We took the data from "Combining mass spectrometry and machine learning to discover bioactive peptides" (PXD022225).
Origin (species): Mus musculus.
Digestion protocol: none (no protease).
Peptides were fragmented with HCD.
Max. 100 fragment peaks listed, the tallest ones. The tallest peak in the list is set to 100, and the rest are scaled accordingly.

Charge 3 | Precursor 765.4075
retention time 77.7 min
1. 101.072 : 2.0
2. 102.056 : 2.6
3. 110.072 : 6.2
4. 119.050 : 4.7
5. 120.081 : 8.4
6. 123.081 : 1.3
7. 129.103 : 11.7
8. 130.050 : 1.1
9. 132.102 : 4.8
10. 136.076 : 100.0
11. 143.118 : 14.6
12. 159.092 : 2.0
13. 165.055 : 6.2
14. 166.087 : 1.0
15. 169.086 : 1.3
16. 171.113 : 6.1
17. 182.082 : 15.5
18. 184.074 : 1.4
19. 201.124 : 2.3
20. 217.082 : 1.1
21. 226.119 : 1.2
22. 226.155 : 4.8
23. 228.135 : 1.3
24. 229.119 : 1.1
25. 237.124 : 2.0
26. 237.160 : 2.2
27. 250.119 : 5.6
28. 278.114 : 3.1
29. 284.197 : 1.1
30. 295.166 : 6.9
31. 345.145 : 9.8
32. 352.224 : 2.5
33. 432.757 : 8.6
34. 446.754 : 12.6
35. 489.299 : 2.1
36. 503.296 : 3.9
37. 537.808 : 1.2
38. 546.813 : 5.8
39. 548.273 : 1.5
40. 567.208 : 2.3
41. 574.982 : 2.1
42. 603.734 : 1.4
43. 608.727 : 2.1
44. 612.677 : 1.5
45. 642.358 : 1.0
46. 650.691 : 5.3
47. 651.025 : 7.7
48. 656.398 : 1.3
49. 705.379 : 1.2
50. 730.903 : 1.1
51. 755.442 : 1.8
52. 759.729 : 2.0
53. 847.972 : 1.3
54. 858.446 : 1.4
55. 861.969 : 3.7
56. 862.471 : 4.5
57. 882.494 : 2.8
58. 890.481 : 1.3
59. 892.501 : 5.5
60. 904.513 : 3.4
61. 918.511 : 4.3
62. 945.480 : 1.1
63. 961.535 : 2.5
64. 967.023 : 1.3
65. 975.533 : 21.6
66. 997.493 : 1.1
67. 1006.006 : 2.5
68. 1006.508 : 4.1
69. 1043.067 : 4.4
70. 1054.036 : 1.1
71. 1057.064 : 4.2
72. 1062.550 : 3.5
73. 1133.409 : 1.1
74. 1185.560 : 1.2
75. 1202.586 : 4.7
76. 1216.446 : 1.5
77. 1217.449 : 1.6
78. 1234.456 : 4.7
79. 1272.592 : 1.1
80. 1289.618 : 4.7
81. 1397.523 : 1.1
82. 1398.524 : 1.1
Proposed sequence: GLLSDRLHISPDRVYINYY (very high)
Formula: C105H160N28O30
Mass error: +6.6 ppm
Intensity explained: 66%
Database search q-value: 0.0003
Protein match: Macrophage migration inhibitory factor (Mif, P34884)
Residues whose order the peaks leave open: G1-L2, S4-R6, P11-R13, V14-Y15
Peaks accounted for: 136.076 Y immonium, 975.533 b17 2+, 182.082 y1, 143.118 a2, 446.754 b8 2+, 345.145 y2, 110.072 H immonium, 171.113 b2, 546.813 b10 2+, 250.119 int. NY-CO, 892.501 b8, 1202.586 y9, 1289.618 y10, 862.471 b15 2+ iso1, 918.511 b16 2+, 1057.064 b18 2+, 1006.508 y16 2+ iso1, 503.296 b9 2+, 861.969 b15 2+, 1062.550 y17 2+, 278.114 int. NY, 1006.006 y16 2+, 201.124 int. LS, 759.729 precursor-NH3 3+, 755.442 b7, 228.135 int. IN, 967.023 b17-NH3 2+, 1185.560 y9-NH3, 537.808 b10-H2O 2+, 1272.592 y10-NH3, 284.197 b3, 997.493 y16-NH3 2+, 1054.036 y17-NH3 2+, 730.903 b13 2+, 642.358 b6